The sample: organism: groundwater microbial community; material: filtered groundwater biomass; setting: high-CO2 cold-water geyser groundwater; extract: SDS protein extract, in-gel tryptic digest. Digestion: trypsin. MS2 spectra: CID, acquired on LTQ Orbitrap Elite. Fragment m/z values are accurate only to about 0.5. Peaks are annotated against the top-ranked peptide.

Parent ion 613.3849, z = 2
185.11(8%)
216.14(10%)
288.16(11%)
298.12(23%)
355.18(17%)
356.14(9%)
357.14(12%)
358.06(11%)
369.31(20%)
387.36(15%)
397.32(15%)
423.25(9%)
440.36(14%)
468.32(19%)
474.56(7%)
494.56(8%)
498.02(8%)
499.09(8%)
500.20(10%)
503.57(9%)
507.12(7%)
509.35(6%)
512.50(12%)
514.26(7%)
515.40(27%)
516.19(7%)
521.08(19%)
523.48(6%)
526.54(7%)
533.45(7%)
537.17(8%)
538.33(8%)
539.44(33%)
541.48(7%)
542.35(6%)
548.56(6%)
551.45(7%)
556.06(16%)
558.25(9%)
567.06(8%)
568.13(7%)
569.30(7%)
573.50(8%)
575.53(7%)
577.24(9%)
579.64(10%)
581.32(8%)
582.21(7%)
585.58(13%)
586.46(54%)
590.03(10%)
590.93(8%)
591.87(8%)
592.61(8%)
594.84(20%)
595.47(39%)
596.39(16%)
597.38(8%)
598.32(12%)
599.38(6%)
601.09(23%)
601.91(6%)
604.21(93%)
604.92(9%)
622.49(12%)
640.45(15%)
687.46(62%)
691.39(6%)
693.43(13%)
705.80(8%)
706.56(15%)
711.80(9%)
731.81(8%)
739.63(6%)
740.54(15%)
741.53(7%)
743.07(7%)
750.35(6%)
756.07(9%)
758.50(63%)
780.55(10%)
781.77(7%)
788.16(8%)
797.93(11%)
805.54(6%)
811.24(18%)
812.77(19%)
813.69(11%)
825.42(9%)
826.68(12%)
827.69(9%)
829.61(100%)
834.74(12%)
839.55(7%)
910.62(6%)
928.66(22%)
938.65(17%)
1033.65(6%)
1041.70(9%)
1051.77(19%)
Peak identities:
288.16 → y2 +LR
387.36 → y3 +V
515.40 → y4 +Q
586.46 → y5 +A
687.46 → y6 +T
758.50 → y7 +A
829.61 → y8 +A
928.66 → y9 +V
1041.70 → y10 +L
185.11 → b2 +LA
397.32 → b4 +LV
468.32 → b5 +A
539.44 → b6 +A
640.45 → b7 +T
839.55 → b9 +AQ
938.65 → b10 +V
1051.77 → b11 +L
740.54 → y7-18
622.49 → b7-18
693.43 → b8-18
1033.65 → b11-18
440.36 → a5
369.31 → y3-18 or a4
604.21 → precursor-18^2
Proposed sequence: LALVAATAQVLR
Conf.: near certain, 99%
Calculated monoisotopic mass: 1224.7554 Da | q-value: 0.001